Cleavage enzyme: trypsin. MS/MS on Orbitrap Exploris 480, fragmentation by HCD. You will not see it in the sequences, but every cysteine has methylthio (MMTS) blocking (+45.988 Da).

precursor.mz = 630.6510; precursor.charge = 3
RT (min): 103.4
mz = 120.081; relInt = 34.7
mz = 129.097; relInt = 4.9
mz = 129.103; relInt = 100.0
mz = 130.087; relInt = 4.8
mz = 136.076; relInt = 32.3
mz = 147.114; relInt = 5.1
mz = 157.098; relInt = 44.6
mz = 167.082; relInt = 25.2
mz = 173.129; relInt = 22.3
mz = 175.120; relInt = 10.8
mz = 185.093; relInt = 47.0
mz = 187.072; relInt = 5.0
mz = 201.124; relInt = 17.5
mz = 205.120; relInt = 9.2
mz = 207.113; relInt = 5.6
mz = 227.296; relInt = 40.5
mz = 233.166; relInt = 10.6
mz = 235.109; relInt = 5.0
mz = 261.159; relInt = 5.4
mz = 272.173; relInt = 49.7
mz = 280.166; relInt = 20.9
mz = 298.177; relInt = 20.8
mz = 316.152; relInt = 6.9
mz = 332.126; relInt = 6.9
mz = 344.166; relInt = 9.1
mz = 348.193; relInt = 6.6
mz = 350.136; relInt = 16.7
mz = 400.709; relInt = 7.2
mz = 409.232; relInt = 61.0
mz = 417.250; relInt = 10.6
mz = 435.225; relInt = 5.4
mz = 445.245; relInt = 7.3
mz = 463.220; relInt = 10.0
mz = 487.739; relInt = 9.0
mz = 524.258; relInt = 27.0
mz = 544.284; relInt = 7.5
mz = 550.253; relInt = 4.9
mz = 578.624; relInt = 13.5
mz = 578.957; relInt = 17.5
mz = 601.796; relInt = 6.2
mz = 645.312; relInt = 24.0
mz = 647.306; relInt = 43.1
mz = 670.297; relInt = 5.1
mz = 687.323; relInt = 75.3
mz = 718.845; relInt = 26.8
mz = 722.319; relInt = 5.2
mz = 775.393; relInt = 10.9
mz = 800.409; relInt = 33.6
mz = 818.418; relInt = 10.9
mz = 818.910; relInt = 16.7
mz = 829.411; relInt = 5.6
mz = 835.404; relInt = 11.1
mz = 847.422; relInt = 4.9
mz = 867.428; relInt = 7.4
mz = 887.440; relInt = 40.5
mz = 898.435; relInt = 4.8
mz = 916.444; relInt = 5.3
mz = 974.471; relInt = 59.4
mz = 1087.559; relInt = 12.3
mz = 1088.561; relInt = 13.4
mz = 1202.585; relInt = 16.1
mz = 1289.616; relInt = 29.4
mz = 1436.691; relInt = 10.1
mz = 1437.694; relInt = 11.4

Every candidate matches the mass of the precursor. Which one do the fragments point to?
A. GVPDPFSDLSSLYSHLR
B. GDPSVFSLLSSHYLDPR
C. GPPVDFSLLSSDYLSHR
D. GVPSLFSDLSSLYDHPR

D (GVPSLFSDLSSLYDHPR). Per candidate, the matched b and y ions number 4 for A, 9 for B, 1 for C and 24 for D.

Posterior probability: 99%
Identified fragments:
129.103	a2
687.323	y5
409.232	y3
974.471	y8
272.173	y2
185.093	int PS
157.098	b2
647.306	int PSLFSD
887.440	y7
120.081	F immonium
800.409	y6
136.076	Y immonium
1289.616	y11
524.258	y4
718.845	y12^2
167.082	int PS-H2O
645.312	y11^2
173.129	int SL-CO
280.166	int PSL-H2O
298.177	int PSL
578.957	y15^3 isotope
201.124	int SL
350.136	int FSD
818.910	y14^2
1202.585	y10
578.624	y15^3
1088.561	y9 isotope
1087.559	y9
1437.694	y12 isotope
775.393	y13^2
175.120	y1
233.166	int LF-CO
1436.691	y12
463.220	int LFSD
205.120	y3^2
344.166	y5^2
487.739	y8^2
544.284	y9^2
867.428	y15^2
445.245	int PSLF
400.709	y6^2
316.152	int SDL
332.126	int FSD-H2O
348.193	int SLF
601.796	y10^2
207.113	int FS-CO
435.225	int SLFS
261.159	int LF
670.297	y5-NH3
235.109	int FS